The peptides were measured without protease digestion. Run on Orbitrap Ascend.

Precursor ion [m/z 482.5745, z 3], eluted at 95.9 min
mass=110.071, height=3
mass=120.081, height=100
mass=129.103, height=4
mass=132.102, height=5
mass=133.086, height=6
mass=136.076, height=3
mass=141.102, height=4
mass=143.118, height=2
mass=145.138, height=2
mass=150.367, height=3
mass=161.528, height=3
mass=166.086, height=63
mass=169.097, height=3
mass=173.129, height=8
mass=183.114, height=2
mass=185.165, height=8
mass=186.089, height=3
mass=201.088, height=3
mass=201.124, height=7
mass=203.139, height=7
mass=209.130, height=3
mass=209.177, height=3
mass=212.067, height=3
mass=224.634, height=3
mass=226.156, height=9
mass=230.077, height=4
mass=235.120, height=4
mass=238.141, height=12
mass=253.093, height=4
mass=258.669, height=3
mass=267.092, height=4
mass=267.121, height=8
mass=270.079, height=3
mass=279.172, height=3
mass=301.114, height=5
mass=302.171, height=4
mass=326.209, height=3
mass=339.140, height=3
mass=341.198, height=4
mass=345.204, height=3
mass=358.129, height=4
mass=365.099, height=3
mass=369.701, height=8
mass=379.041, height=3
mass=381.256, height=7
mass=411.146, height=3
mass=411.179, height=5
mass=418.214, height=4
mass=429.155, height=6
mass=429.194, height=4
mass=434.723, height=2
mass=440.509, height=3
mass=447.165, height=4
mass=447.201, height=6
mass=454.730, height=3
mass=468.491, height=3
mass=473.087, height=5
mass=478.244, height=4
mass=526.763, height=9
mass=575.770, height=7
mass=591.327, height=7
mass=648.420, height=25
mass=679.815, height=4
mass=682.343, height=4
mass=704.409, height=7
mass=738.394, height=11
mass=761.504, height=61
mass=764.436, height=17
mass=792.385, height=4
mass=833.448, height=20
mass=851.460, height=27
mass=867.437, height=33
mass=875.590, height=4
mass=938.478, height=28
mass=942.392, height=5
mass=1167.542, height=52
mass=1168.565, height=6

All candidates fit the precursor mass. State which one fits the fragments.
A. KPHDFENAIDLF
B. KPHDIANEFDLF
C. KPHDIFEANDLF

Result: C, KPHDIFEANDLF. b and y ions matched to peaks: 6 for A, 7 for B and 11 for C.

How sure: near certain, 99%
Fragment matches: imm H = 110.071; imm F = 120.081; y1 = 166.086; int. AN = 186.089; int. EA = 201.088; b2-NH3 = 209.130; b2 = 226.156; int. ND = 230.077; int. PH = 235.120; int. HD = 253.093; y2 = 279.172; int. AND = 301.114; b3-H2O = 345.204; b6^2+ = 369.701; b4 = 478.244; b9^2+ = 526.763; b5 = 591.327; b6 = 738.394; b7 = 867.437; b8 = 938.478; b10 = 1167.542